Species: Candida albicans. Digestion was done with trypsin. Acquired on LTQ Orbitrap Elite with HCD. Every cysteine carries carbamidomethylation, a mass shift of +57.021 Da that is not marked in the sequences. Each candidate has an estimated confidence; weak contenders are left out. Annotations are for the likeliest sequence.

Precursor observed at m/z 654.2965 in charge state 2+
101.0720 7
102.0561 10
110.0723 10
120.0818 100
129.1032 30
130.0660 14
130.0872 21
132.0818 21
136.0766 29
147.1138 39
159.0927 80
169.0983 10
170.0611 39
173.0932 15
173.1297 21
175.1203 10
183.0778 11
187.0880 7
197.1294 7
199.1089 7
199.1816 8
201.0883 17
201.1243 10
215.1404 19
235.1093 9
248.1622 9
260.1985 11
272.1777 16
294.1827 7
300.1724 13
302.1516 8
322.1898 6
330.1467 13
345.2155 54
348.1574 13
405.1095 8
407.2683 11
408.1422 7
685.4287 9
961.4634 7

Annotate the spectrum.
147.1138 is y1 +K, 260.1985 is y2 +I, 407.2683 is y3 +F, 961.4634 is y7, 129.1032 is y1-H2O, 130.0872 is y1-NH3, 405.1095 is internal CDE, 408.1422 is internal DEY, 102.0561 is immonium E, 120.0818 is immonium F, 136.0766 is immonium Y, 159.0927 is immonium W

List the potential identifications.
WCDEYFFIK
P(correct): 0.99
Runners-up: none found

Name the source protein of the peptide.
coproporphyrinogen oxidase (HEM13, Q59MR4), residues 188 to 196.

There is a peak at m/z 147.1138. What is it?
m/z 147.1138 corresponds to y1, i.e. the last residue (K), charge 1+.